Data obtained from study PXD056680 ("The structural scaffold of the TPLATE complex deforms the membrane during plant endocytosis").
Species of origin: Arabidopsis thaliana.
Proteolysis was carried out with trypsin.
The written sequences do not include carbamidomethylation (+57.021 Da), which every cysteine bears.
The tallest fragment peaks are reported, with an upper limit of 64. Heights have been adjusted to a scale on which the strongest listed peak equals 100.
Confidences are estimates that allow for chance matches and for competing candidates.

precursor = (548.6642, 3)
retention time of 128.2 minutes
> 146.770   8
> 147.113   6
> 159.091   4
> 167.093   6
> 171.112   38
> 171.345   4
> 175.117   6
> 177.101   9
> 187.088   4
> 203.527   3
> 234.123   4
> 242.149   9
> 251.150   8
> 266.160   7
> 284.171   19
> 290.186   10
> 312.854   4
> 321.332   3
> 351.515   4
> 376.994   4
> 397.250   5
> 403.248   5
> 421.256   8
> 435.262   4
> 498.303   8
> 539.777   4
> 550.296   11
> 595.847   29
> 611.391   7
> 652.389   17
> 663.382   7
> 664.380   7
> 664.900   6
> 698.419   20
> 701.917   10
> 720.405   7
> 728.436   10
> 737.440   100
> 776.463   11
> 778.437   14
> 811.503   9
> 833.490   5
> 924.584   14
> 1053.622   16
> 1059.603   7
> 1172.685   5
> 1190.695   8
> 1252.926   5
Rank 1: AVAVLHELLSLTIHK
Estimated probability: 0.99
Modifications: none
Calculated monoisotopic mass: 1642.9770 Da
Error: -3.8 ppm
Intensity explained: 71%
Bonds covered: 13 of 14
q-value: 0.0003
Measured neutral mass: 1642.971 Da
What each peak is: 147.113: y1 | 284.171: y2 | 397.250: y3 | 498.303: y4 | 611.391: y5 | 698.419: y6 | 811.503: y7 | 924.584: y8 | 1053.622: y9 | 1190.695: y10 | 595.847: y10^2 | 652.389: y11^2 | 701.917: y12^2 | 737.440: y13^2 | 171.112: b2 | 242.149: b3 | 720.405: b7 | 833.490: b8 | 266.160: y2-H2O | 1172.685: y10-H2O | 728.436: y13-H2O^2 | 251.150: int. LH | 421.256: int. AVLH